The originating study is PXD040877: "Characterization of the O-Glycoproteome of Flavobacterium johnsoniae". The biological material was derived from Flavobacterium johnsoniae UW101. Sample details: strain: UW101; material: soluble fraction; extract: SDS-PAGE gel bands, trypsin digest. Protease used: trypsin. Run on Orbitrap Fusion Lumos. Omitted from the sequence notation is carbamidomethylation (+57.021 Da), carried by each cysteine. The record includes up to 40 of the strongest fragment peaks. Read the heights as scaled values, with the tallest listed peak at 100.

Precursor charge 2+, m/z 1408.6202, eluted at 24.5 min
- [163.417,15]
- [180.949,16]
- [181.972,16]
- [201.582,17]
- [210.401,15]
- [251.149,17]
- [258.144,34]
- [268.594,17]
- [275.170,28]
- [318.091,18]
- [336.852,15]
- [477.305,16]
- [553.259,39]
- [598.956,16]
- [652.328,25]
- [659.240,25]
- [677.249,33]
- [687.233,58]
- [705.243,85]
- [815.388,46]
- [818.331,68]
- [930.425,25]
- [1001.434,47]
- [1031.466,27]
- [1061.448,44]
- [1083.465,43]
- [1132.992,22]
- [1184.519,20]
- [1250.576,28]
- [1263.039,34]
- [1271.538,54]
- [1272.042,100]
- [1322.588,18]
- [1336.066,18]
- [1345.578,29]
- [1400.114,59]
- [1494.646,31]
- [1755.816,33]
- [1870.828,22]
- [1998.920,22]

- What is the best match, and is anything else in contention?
  SDDYSHIKDNYRPSHADYVYDQK (0.99)

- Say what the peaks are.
  275.170 is y2+ | 553.259 is y4+ | 652.328 is y5+ | 815.388 is y6+ | 930.425 is y7+ | 1322.588 is y11+ | 1755.816 is y14+ | 1870.828 is y15+ | 1998.920 is y16+ | 318.091 is b3+ | 705.243 is b6+ | 818.331 is b7+ | 1061.448 is b9+ | 1494.646 is b12+ | 1001.434 is b17++ | 1271.538 is b21++ | 258.144 is y2-NH3+ | 687.233 is b6-H2O+ | 1263.039 is b21-NH3++ | 677.249 is a6+ | 1400.114 is parent-NH3++ | 251.149 is internal HI | 1272.042 is b21++ isotope

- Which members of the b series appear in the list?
  b3, b6, b7, b9, b12, b17 and b21.

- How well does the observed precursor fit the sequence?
  The theoretical m/z is 1408.6310, which gives an error of -7.7 ppm.

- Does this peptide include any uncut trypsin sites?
  1 missed, following K8.